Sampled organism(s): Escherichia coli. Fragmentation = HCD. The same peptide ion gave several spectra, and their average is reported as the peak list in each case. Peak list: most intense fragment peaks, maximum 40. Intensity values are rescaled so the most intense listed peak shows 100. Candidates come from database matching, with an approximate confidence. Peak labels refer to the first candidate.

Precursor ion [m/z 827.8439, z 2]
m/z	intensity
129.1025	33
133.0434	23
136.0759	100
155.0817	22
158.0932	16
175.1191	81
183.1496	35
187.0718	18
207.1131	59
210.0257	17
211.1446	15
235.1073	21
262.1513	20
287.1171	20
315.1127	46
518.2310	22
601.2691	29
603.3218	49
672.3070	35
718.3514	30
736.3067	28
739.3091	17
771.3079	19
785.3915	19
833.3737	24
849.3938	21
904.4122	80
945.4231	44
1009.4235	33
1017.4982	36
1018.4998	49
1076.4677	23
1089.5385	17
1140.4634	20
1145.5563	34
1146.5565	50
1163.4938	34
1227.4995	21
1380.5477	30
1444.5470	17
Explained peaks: 175.1191 -> y1 +R, 518.2310 -> y4 +NND, 736.3067 -> y6 +AM[+15.9949], 849.3938 -> y7 +L, 1009.4235 -> y8 +C[+57.0215], 1140.4634 -> y9 +M, 1227.4995 -> y10 +S, 1444.5470 -> y12 +GC[+57.0215], 771.3079 -> y13^2+ +P, 211.1446 -> b2 +LP, 158.0932 -> y1-NH3, 601.2691 -> y5-CH4SO, 672.3070 -> y6-CH4SO, 785.3915 -> y7-CH4SO, 945.4231 -> y8-CH4SO, 1076.4677 -> y9-CH4SO, 1163.4938 -> y10-CH4SO, 1380.5477 -> y12-CH4SO, 739.3091 -> y13-CH4SO^2+, 183.1496 -> a2, 315.1127 -> internal-PGC[+57.0215], 133.0434 -> immonium C(cam)
Rank 1: LPGC[+57.0215]SMC[+57.0215]LAM[+15.9949]NNDR, confident, 99%
Mods: carbamidomethylation on C4, carbamidomethylation on C7 and oxidation on M10; Formula: C63H107N21O23S4; Bond coverage: 9 of 13; Source protein: 3-isopropylmalate dehydratase large subunit (leuC, P0A6A6); Order not shown by the fragments: G3-C4, A9-M10, N11-D13